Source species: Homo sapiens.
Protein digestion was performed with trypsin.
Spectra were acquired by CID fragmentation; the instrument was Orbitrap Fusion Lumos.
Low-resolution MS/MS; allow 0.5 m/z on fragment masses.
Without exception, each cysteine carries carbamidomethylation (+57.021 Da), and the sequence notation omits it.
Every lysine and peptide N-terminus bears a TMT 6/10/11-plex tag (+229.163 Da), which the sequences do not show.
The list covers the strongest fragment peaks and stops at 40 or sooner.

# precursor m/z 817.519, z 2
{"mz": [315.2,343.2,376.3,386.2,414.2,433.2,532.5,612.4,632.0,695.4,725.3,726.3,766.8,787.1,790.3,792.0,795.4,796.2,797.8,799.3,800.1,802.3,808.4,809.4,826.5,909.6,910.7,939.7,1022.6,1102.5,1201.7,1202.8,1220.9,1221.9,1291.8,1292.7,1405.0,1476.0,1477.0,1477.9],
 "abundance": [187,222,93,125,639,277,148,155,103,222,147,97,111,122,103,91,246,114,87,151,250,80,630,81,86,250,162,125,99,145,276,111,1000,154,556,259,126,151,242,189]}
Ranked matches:
- IAPTLTLYVGK (confidence 99%)
Elemental formula: C72[13C]8H134N14[15N]2O19 | Theoretical neutral mass: 1633.0220 Da | Share of listed intensity explained: 65% | Measured neutral mass: 1633.023 Da | Cleavage: one end was not made by the enzyme | Order taken from the database: P3-T4
Matched peaks: 1220.9 -> y9; 414.2 -> b2; 1291.8 -> y10; 433.2 -> y2; 1201.7 -> b9; 1292.7 -> y10 M+1; 909.6 -> y6; 695.4 -> y4; 343.2 -> b1; 315.2 -> a1; 910.7 -> y6 M+1; 612.4 -> b4; 1221.9 -> y9 M+1; 532.5 -> y3; 725.3 -> b5; 1102.5 -> b8; 386.2 -> a2; 939.7 -> b7; 1202.8 -> b9 M+1; 1022.6 -> y7; 376.3 -> y1; 826.5 -> b6